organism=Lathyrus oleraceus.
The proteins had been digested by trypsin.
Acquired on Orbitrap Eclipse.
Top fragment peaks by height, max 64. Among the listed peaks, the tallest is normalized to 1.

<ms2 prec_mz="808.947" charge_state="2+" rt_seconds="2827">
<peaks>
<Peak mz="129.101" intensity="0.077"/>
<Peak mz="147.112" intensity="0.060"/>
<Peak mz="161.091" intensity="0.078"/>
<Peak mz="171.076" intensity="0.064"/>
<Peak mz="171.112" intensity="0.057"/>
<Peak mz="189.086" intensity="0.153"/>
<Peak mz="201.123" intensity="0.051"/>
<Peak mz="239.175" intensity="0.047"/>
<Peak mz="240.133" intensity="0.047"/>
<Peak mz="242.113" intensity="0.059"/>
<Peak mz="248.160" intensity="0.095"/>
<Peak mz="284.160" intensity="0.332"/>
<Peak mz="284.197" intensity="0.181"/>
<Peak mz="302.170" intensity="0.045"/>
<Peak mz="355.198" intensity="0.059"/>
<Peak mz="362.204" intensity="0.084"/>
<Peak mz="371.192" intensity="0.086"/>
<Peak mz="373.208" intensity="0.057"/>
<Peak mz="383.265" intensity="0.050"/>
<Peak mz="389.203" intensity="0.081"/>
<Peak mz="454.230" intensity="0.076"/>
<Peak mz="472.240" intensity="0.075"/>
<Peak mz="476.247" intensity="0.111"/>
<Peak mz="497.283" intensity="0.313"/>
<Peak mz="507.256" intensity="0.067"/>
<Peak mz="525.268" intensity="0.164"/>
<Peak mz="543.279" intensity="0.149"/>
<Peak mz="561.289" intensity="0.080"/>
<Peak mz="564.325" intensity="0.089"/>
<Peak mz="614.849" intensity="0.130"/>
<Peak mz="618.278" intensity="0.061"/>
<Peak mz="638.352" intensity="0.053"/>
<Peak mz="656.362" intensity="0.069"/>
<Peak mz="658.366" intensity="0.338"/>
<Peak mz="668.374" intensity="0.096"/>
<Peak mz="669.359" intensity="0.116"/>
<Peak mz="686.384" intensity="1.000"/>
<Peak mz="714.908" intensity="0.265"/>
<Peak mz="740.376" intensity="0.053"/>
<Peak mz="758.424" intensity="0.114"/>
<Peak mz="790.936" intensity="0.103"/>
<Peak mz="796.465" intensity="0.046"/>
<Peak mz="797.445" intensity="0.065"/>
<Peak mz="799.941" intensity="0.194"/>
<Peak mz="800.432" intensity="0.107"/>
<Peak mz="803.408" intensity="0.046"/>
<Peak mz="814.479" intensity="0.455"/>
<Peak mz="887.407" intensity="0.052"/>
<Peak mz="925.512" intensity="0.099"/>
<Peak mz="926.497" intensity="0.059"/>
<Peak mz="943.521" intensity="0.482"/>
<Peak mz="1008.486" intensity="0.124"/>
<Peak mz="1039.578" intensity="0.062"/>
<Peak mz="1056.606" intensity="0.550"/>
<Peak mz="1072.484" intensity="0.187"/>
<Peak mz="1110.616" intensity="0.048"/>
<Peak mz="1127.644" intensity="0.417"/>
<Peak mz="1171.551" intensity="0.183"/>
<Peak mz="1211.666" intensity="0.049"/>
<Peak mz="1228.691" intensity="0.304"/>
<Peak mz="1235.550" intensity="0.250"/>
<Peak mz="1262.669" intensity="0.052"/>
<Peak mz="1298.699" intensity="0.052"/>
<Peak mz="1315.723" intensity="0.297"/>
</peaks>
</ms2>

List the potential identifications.
TSLSTALEKPLNNTK
How sure: firm
Other possibilities: none close

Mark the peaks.
129.101 (y1-H2O), 147.112 (y1), 161.091 (a2), 171.076 (b2-H2O), 189.086 (b2), 201.123 (int. SL), 248.160 (y2), 284.160 (b3-H2O), 302.170 (b3), 355.198 (int. EKP), 362.204 (y3), 371.192 (b4-H2O), 373.208 (int. LSTA), 389.203 (b4), 472.240 (b5-H2O), 476.247 (y4), 543.279 (b6-H2O), 561.289 (b6), 564.325 (y10^2), 614.849 (y11^2), 656.362 (b7-H2O), 658.366 (y12^2), 668.374 (y6-H2O), 669.359 (y6-NH3), 686.384 (y6), 714.908 (y13^2), 758.424 (y14^2), 796.465 (y7-H2O), 797.445 (y7-NH3), 799.941 (prec-H2O^2), 800.432 (prec-NH3^2), 803.408 (b8), 814.479 (y7), 925.512 (y8-H2O), 926.497 (y8-NH3), 943.521 (y8), 1039.578 (y9-NH3), 1056.606 (y9), 1110.616 (y10-NH3), 1127.644 (y10), 1211.666 (y11-NH3), 1228.691 (y11), 1298.699 (y12-NH3), 1315.723 (y12)

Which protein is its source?
DUF1995 domain-containing protein (KIW84_057013, A0A9D4X4Q5, Pisum sativum), residues 89 to 103.

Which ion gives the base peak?
m/z 686.384 = y6; the last 6 residues (PLNNTK), charge 1+.

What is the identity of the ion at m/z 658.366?
The identity of the m/z 658.366 peak is y12^2: the last 12 residues (STALEKPLNNTK), charge 2+.